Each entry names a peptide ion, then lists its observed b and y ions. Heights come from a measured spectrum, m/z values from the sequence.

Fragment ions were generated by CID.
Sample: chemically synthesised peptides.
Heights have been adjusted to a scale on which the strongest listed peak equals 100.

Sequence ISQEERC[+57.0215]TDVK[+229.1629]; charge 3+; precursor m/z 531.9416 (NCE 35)
1119.474: 2% "b9" / 1007.551: 2% "y6" / 903.399: 3% "b7" / 743.368: 3% "b6" / 740.867: 99% "y10(2+)" / 697.351: 100% "y9(2+)"
691.419: 6% "y4" / 633.321: 75% "y8(2+)" / 609.775: 27% "b10(2+)" / 590.371: 28% "y3" / 587.267: 6% "b5" / 568.800: 37% "y7(2+)"
560.240: 70% "b9(2+)" / 504.279: 21% "y6(2+)" / 502.727: 29% "b8(2+)" / 475.344: 53% "y2" / 458.225: 11% "b4" / 452.203: 10% "b7(2+)"
426.228: 5% "y5(2+)" / 376.276: 72% "y1" / 372.188: 2% "b6(2+)" / 346.213: 2% "y4(2+)" / 329.182: 4% "b3" / 295.689: 2% "y3(2+)"
238.176: 3% "y2(2+)" / 201.123: 7% "b2"

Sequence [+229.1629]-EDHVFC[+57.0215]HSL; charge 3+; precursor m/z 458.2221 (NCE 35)
1017.466: 2% "b6" / 857.435: 3% "b5" / 762.360: 15% "y6" / 710.367: 5% "b4" / 663.292: 58% "y5" / 621.282: 15% "b8(2+)"
611.299: 66% "b3" / 577.766: 34% "b7(2+)" / 516.224: 20% "y4" / 509.237: 11% "b6(2+)" / 507.727: 11% "y8(2+)" / 474.240: 25% "b2"
450.213: 22% "y7(2+)" / 429.221: 15% "b5(2+)" / 381.684: 20% "y6(2+)" / 359.213: 17% "b1" / 356.193: 75% "y3" / 332.150: 3% "y5(2+)"
306.153: 100% "b3(2+)" / 219.134: 18% "y2"

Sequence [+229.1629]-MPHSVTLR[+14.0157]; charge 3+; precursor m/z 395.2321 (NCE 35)
595.322: 10% "b3" / 589.367: 100% "y5" / 502.335: 44% "y4" / 498.281: 3% "b7(2+)" / 458.263: 22% "b2" / 441.739: 3% "b6(2+)"
412.243: 3% "y7(2+)" / 403.266: 45% "y3" / 391.215: 1% "b5(2+)" / 363.716: 4% "y6(2+)" / 361.211: 14% "b1" / 341.681: 62% "b4(2+)"
302.219: 5% "y2" / 298.165: 82% "b3(2+)" / 295.187: 2% "y5(2+)" / 189.135: 7% "y1"

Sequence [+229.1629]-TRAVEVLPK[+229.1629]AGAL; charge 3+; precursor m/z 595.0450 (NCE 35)
998.620: 25% "b7" / 997.661: 9% "y8" / 898.592: 11% "y7" / 885.536: 21% "b6" / 826.517: 12% "b12(2+)" / 790.998: 9% "b11(2+)"
786.467: 56% "b5" / 785.508: 100% "y6" / 762.487: 11% "b10(2+)" / 726.959: 25% "y12(2+)" / 688.456: 7% "y5" / 657.424: 2% "b4"
648.908: 2% "y11(2+)" / 548.340: 2% "b8(2+)" / 499.334: 66% "y8(2+)" / 487.319: 1% "b2" / 449.800: 2% "y7(2+)" / 443.271: 57% "b6(2+)"
393.737: 86% "b5(2+)" / 393.258: 9% "y6(2+)" / 331.218: 2% "b1" / 329.216: 4% "b4(2+)" / 279.682: 3% "b3(2+)" / 244.163: 4% "b2(2+)"
203.139: 1% "y2"

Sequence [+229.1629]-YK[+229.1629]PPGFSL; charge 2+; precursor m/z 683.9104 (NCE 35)
1148.687: 3% "b6" / 1001.618: 2% "b5" / 974.587: 20% "y7" / 847.544: 2% "b3" / 750.491: 73% "b2" / 618.363: 94% "b7(2+)"
617.329: 100% "y6" / 574.847: 82% "b6(2+)" / 520.277: 5% "y5" / 501.313: 22% "b5(2+)" / 487.797: 3% "y7(2+)" / 393.234: 11% "b1"

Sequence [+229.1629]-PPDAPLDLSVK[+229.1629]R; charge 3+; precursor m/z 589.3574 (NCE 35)
1156.725: 1% "y8" / 946.588: 1% "y6" / 935.504: 27% "b7" / 831.561: 2% "y5" / 820.477: 1% "b6" / 796.477: 11% "b11(2+)"
720.425: 10% "y11(2+)" / 671.898: 2% "y10(2+)" / 614.385: 47% "y9(2+)" / 610.340: 6% "b4" / 578.866: 2% "y8(2+)" / 539.303: 31% "b3"
473.798: 2% "y6(2+)" / 416.284: 100% "y5(2+)" / 175.119: 1% "y1"

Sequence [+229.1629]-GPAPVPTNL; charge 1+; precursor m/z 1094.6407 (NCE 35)
963.546: 24% "b8" / 849.503: 11% "b7" / 808.456: 11% "y8" / 651.403: 100% "b5" / 640.366: 9% "y6" / 552.334: 8% "b4"
455.282: 26% "b3" / 444.245: 12% "y4" / 384.244: 2% "b2"

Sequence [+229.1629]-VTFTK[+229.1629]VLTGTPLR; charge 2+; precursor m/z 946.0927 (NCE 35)
1717.066: 42% "b12" / 1562.947: 100% "y12" / 1506.930: 39% "b10" / 1461.899: 35% "y11" / 1405.882: 23% "b9" / 1348.860: 20% "b8"
1314.831: 48% "y10" / 1247.813: 45% "b7" / 1213.783: 24% "y9" / 1134.729: 44% "b6" / 1035.660: 42% "b5" / 859.037: 51% "b12(2+)"
856.525: 51% "y8" / 802.495: 15% "b11(2+)" / 781.977: 66% "y12(2+)" / 757.457: 89% "y7" / 753.968: 68% "b10(2+)" / 731.453: 49% "y11(2+)"
703.445: 41% "b9(2+)" / 678.402: 28% "b4" / 674.934: 10% "b8(2+)" / 644.373: 49% "y6" / 624.410: 13% "b7(2+)" / 607.395: 3% "y9(2+)"
577.355: 11% "b3" / 567.868: 7% "b6(2+)" / 543.325: 31% "y5" / 486.303: 4% "y4" / 430.286: 28% "b2" / 428.766: 7% "y8(2+)"
385.256: 28% "y3" / 329.239: 35% "b1" / 322.690: 1% "y6(2+)"

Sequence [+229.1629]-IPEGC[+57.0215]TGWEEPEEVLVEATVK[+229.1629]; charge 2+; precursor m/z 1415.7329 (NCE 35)
1955.926: 16% "b15" / 1944.016: 15% "y15" / 1886.995: 7% "y14" / 1842.842: 16% "b14" / 1743.773: 16% "b13" / 1700.916: 20% "y13"
1614.731: 18% "b12" / 1571.873: 35% "y12" / 1485.688: 3% "b11" / 1442.830: 100% "y11" / 1388.635: 86% "b10" / 1345.778: 5% "y10"
1259.593: 42% "b9" / 1244.609: 71% "y20(2+)" / 1216.735: 19% "y9" / 1131.562: 13% "y18(2+)" / 1130.550: 23% "b8" / 1103.051: 3% "y17(2+)"
1087.692: 20% "y8" / 988.624: 41% "y7" / 944.471: 12% "b7" / 944.001: 3% "y14(2+)" / 887.449: 9% "b6" / 875.540: 29% "y6"
786.402: 8% "b5" / 776.472: 44% "y5" / 721.919: 1% "y11(2+)" / 647.429: 31% "y4" / 626.371: 2% "b4" / 576.392: 18% "y3"
569.350: 17% "b3" / 475.344: 8% "y2"

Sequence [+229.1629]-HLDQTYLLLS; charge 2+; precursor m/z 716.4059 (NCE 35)
1213.678: 3% "b8" / 1100.594: 6% "b7" / 987.510: 4% "b6" / 824.446: 1% "b5" / 663.885: 43% "b9(2+)" / 607.343: 100% "b8(2+)"
550.801: 65% "b7(2+)" / 494.258: 13% "b6(2+)" / 480.313: 2% "b2"